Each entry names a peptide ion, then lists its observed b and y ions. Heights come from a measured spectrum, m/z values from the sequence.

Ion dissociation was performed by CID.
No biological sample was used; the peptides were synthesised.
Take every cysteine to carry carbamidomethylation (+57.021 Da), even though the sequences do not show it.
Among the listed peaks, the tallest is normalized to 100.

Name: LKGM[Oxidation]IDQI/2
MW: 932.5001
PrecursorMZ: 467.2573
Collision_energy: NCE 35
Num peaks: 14
242.186 51 b(2)
260.160 18 y(2)
337.681 11 b(6) 2+
375.187 39 y(3)
401.710 77 b(7) 2+
410.715 9 y(7) 2+
446.243 37 b(4)
488.271 16 y(4)
559.327 67 b(5)
635.307 4 y(5)
674.354 65 b(6)
692.328 61 y(6)
802.413 100 b(7)
820.423 11 y(7)

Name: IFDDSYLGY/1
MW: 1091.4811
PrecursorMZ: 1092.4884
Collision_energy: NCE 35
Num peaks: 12
352.187 2 y(3)
376.187 6 b(3)
491.214 21 b(4)
515.250 10 y(4)
578.246 7 b(5)
602.282 5 y(5)
717.309 2 y(6)
741.309 73 b(6)
832.336 5 y(7)
854.393 100 b(7)
911.415 65 b(8)
979.404 2 y(8)

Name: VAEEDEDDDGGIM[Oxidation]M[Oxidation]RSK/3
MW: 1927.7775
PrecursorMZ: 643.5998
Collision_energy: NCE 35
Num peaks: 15
300.155 2 b(3)
429.198 3 b(4)
456.225 2 y(8) 2+
513.739 3 y(9) 2+
544.225 2 b(5)
571.252 5 y(10) 2+
628.766 8 y(11) 2+
684.317 3 y(5)
693.287 9 y(12) 2+
750.801 22 y(13) 2+
815.322 31 y(14) 2+
848.327 6 b(15) 2+
879.843 100 y(15) 2+
911.444 1 y(8)
915.362 32 y(16) 2+

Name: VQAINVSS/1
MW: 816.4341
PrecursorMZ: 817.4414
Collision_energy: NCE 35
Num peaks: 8
299.171 10 b(3)
406.193 3 y(4)
412.255 8 b(4)
519.277 4 y(5)
526.298 10 b(5)
590.314 9 y(6)
625.367 100 b(6)
712.399 31 b(7)

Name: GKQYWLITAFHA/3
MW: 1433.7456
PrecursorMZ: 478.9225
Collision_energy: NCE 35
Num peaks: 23
157.595 1 b(3) 2+
186.124 5 b(2)
227.114 3 y(2)
273.637 12 y(5) 2+
314.182 4 b(3)
330.179 20 y(6) 2+
332.166 8 b(5) 2+
374.182 23 y(3)
386.721 6 y(7) 2+
388.708 40 b(6) 2+
445.219 100 y(4)
495.774 18 b(8) 2+
531.293 11 b(9) 2+
546.267 63 y(5)
561.293 2 y(9) 2+
604.827 21 b(10) 2+
625.322 3 y(10) 2+
659.351 20 y(6)
663.325 5 b(5)
673.356 8 b(11) 2+
772.435 3 y(7)
776.409 13 b(6)
889.493 7 b(7)

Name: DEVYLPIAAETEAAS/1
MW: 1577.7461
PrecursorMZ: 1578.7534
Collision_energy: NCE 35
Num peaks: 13
620.293 1 b(5)
749.331 1 y(8)
830.429 2 b(7)
901.467 6 b(8)
959.468 19 y(10)
972.504 8 b(9)
1072.552 5 y(11)
1101.546 11 b(10)
1202.594 8 b(11)
1235.615 2 y(12)
1331.637 25 b(12)
1402.674 45 b(13)
1473.711 100 b(14)

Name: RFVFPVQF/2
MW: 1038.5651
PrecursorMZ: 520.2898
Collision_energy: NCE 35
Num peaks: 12
166.086 8 y(1)
275.660 11 b(4) 2+
294.145 16 y(2)
324.187 15 b(5) 2+
373.721 26 b(6) 2+
403.245 8 b(3)
437.750 100 b(7) 2+
490.266 21 y(4)
550.314 33 b(4)
637.334 5 y(5)
746.435 35 b(6)
874.493 28 b(7)

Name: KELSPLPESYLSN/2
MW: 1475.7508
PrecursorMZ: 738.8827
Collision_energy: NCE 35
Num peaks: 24
220.093 5 y(2)
258.145 2 b(2)
333.177 4 y(3)
371.229 10 b(3)
458.261 20 b(4)
496.240 3 y(4)
555.314 2 b(5)
572.798 4 b(10) 2+
583.272 5 y(5)
629.340 15 b(11) 2+
668.398 100 b(6)
672.856 25 b(12) 2+
712.315 3 y(6)
765.451 3 b(7)
809.368 91 y(7)
894.493 13 b(8)
922.452 2 y(8)
981.525 8 b(9)
1019.504 32 y(9)
1106.536 18 y(10)
1144.589 17 b(10)
1219.620 2 y(11)
1257.672 37 b(11)
1344.705 8 b(12)

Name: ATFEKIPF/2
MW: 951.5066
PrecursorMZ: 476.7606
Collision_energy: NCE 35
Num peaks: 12
173.092 11 b(2)
263.139 69 y(2)
376.223 4 y(3)
390.718 100 y(6) 2+
394.221 12 b(7) 2+
441.242 6 y(7) 2+
449.203 7 b(4)
504.318 8 y(4)
577.298 7 b(5)
633.361 15 y(5)
690.382 70 b(6)
780.429 41 y(6)

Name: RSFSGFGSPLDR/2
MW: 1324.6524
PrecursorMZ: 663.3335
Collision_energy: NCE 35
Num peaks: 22
290.146 2 y(2)
391.209 2 b(3)
403.230 1 y(3)
462.222 1 b(9) 2+
478.241 2 b(4)
500.283 10 y(4)
518.764 1 b(10) 2+
535.262 3 b(5)
576.278 1 b(11) 2+
585.283 2 y(11) 2+
587.315 3 y(5)
644.336 6 y(6)
682.331 6 b(6)
739.352 6 b(7)
791.405 4 y(7)
826.384 29 b(8)
848.426 5 y(8)
935.458 5 y(9)
1036.521 8 b(10)
1082.526 7 y(10)
1151.548 100 b(11)
1169.559 22 y(11)